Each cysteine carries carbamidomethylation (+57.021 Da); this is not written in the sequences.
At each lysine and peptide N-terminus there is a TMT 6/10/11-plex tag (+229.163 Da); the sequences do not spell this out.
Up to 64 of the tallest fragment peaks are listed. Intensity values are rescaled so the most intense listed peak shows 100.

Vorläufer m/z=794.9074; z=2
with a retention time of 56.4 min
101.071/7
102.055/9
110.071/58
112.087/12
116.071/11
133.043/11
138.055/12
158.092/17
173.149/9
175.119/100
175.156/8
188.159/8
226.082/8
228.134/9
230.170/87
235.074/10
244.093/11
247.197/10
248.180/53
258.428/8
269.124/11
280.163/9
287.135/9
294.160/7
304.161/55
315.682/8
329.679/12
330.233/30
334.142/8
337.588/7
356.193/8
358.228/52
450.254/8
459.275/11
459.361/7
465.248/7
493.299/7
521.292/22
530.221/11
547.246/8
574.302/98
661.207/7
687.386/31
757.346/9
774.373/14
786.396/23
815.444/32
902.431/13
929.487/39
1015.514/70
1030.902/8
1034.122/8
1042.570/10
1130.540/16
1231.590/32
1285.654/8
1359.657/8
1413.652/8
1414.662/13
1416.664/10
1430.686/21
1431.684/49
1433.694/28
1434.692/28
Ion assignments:
- y1, 175.119
- y2, 304.161
- y4, 547.246
- y6, 774.373
- y7, 902.431
- y8, 1015.514
- y9, 1130.540
- y10, 1231.590
- b1, 358.228
- b2, 459.275
- b3, 574.302
- b4, 687.386
- b5, 815.444
- b6, 929.487
- b7, 1042.570
- b9, 1285.654
- y1-NH3, 158.092
- y2-NH3, 287.135
- y4-NH3, 530.221
- y6-NH3, 757.346
- a1, 330.233
- parent-NH3 2+, 786.396
- int(NE-H2O), 226.082
- int(NL), 228.134
- int(NE), 244.093
- int(IQN), 356.193
- Imm-Q, 101.071
- Imm-E, 102.055
- Imm-R-NH3, 112.087
- cleaved tag, 230.170
Peptide call: QTDIQNLNEER
Certainty: 99%
Alternative assignments: none in contention
Mods: only the fixed ones | Monoisotopic mass: 1587.8056 Da | Bonds covered: 9 of 10 | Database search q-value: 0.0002 | Precursor neutral mass: 1587.800 Da | Order not fixed by the main ion series: N8-E9

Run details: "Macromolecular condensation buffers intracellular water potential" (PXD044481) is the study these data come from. Origin (species): Mus musculus. Conditions of this sample: material: primary lung fibroblasts; tmt channels: control, hypoosmotic, hyperosmotic, low temperature, high temperature (duplicates) mixed in one run. The peptides come from proteins digested with trypsin. The instrument in this experiment was Q Exactive; ions were fragmented by HCD.